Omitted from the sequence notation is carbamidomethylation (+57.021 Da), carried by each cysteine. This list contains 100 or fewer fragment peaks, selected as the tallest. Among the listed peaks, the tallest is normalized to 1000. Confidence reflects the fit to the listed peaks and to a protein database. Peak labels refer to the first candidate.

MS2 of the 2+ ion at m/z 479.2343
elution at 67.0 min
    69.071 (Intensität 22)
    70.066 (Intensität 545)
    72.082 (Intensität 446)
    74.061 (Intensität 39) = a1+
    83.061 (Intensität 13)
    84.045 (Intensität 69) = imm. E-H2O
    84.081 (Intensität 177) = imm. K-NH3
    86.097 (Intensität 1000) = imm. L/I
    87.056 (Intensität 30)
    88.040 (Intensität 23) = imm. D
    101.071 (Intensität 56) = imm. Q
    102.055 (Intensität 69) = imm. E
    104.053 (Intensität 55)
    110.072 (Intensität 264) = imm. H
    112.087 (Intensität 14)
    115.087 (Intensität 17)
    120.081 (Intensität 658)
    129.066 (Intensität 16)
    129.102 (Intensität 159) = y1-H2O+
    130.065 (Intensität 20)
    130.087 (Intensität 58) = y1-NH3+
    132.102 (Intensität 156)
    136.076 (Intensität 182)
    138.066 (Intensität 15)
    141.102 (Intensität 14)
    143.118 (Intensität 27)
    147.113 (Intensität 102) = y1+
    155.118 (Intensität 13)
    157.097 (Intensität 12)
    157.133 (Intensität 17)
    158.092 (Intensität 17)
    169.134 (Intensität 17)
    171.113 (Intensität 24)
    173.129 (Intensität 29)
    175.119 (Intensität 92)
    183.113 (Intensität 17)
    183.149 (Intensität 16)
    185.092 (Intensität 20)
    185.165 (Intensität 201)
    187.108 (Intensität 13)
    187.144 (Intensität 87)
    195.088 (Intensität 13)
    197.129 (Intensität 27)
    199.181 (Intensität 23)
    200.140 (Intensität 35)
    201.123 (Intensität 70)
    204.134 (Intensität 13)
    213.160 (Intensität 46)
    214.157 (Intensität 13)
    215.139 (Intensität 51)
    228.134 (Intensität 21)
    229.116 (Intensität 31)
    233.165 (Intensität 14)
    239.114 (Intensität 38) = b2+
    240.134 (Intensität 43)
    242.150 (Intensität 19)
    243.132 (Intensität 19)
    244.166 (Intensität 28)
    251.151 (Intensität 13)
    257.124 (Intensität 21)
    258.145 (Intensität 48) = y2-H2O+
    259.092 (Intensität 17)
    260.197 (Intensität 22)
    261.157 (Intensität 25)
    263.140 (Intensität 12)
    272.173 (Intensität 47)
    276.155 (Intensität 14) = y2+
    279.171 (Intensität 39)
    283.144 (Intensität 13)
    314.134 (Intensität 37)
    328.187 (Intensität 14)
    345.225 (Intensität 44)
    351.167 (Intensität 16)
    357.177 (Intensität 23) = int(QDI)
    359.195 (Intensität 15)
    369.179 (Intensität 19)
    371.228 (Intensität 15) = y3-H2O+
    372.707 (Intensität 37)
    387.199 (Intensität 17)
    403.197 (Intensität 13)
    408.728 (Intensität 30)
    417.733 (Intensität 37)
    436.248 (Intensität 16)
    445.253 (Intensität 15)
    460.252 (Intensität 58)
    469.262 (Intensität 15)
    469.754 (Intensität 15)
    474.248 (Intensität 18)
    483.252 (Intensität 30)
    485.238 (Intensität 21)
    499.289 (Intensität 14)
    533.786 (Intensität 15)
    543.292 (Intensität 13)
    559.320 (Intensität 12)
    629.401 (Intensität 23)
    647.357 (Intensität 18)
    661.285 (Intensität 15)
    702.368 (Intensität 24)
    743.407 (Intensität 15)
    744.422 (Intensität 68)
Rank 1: THSQDIEK
Match confidence: outside chance
Neutral mass: 956.454 Da

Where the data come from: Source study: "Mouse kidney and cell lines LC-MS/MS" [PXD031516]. In terms of species, the sample is from Mus musculus. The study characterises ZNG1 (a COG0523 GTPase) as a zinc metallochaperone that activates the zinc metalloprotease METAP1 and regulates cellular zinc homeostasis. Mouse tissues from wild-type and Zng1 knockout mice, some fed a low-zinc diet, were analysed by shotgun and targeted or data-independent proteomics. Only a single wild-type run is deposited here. Sample details: genotype: wild type. Digestion enzyme: trypsin. Frag. method: HCD.